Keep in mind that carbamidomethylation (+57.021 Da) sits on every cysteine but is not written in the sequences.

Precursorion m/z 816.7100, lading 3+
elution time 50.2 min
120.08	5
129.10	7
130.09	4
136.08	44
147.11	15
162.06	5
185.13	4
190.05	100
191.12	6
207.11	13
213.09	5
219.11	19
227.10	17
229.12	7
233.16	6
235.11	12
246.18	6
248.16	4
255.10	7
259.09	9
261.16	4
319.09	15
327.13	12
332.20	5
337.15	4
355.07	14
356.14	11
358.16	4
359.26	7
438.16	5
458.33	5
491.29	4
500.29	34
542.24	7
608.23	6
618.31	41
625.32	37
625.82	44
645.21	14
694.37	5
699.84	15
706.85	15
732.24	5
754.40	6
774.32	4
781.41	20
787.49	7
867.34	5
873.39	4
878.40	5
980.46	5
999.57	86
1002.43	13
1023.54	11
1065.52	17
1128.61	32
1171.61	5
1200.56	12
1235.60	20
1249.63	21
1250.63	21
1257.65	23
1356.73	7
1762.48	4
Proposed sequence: (ac)-M(ox)EPNDSTSTAVEEPDSLEVLVK
Assignment confidence: 90%
Runners-up: none
Calculated mass: 2447.1261 Da; Error: -7.3 ppm; Intensity explained: 51%; Bond coverage: 13 of 21; Protein: Large proline-rich protein BAG6 (BAG6, P46379); Order not fixed by the main ion series: P3-D5, T7-A10, P14-D15, S16-E18
Peak identities: 129.10: y1-H2O, 130.09: y1-NH3, 147.11: y1, 162.06: a1, 190.05: b1, 213.09: int. PD, 227.10: int. EP, 229.12: int. VE, 246.18: y2, 255.10: b2-CH4SO, 259.09: int. EE, 319.09: b2, 327.13: int. PND, 356.14: int. EEP, 358.16: int. VEE, 359.26: y3, 458.33: y4, 491.29: y9-H2O++, 500.29: y9++, 542.24: int. PDSLE, 645.21: b5, 732.24: b6, 787.49: y7, 999.57: y9, 1065.52: y20++, 1128.61: y10, 1257.65: y11, 1356.73: y12

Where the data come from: Species: Homo sapiens. The peptides come from proteins digested with trypsin. For these spectra the fragmentation method was HCD.